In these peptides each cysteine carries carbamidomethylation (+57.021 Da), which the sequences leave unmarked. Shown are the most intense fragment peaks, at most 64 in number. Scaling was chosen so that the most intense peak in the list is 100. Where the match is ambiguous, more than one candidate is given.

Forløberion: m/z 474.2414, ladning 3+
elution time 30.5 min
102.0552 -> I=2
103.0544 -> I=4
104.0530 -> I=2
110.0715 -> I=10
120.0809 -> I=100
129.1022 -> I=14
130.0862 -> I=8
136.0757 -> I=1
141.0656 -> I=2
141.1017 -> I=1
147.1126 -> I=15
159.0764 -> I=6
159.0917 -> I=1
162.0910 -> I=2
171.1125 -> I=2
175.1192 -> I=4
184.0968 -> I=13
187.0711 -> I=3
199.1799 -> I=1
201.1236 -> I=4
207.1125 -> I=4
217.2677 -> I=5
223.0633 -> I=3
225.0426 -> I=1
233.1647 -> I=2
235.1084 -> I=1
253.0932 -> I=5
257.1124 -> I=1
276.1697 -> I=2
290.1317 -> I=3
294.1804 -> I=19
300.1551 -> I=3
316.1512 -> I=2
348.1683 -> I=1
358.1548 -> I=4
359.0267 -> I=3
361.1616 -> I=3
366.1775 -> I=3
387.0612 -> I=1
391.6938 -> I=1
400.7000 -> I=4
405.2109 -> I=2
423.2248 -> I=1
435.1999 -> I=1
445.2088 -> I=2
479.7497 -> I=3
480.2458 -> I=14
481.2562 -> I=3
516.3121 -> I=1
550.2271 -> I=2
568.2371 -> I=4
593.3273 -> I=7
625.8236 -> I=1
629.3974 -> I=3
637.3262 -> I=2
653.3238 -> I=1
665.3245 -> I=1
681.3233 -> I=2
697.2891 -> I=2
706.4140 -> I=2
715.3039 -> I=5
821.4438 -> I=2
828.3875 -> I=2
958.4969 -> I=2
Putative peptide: FSK(+100.02)HDIIGEFK
Assignment confidence: 99%
Alternatives: none close
Mass error: -0.7 ppm | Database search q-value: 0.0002 | Protein: Synaptotagmin-1 (Syt1, P46096) | Taxon: Mus musculus | Observed mass: 1419.702 Da
Assigned peaks: 147.1126 -> y(1) +K; 294.1804 -> y(2) +F; 423.2248 -> y(3) +E; 480.2458 -> y(4) +G; 593.3273 -> y(5) +I; 706.4140 -> y(6) +I; 821.4438 -> y(7) +D; 958.4969 -> y(8) +H; 479.7497 -> y(8)++; 637.3262 -> y(10)++ +SK(+100.02); 235.1084 -> b(2) +FS; 715.3039 -> b(5) +K(+100.02)HD; 358.1548 -> b(5)++; 828.3875 -> b(6) +I; 129.1022 -> y(1)-H2O; 130.0862 -> y(1)-NH3; 276.1697 -> y(2)-H2O; 405.2109 -> y(3)-H2O; 445.2088 -> b(3)-H2O; 697.2891 -> b(5)-H2O; 207.1125 -> a(2); 159.0764 -> GE-CO internal; 171.1125 -> IG internal; 187.0711 -> GE internal; 253.0932 -> HD internal; 300.1551 -> IGE internal; 316.1512 -> SK(+100.02) internal; 366.1775 -> K(+100.02)H internal; 568.2371 -> SK(+100.02)HD internal; 102.0552 -> imm. E; 110.0715 -> imm. H; 120.0809 -> imm. F

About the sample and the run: The sample originates from Mus musculus. Recorded for this sample: strain: C57BL/6; material: brain tissue; treatment: sham (saline injection); time: 3 days after surgery; extract: succinyllysine-enriched peptides. For digestion, trypsin was used. Fragment spectra were generated by HCD and measured on Q Exactive HF.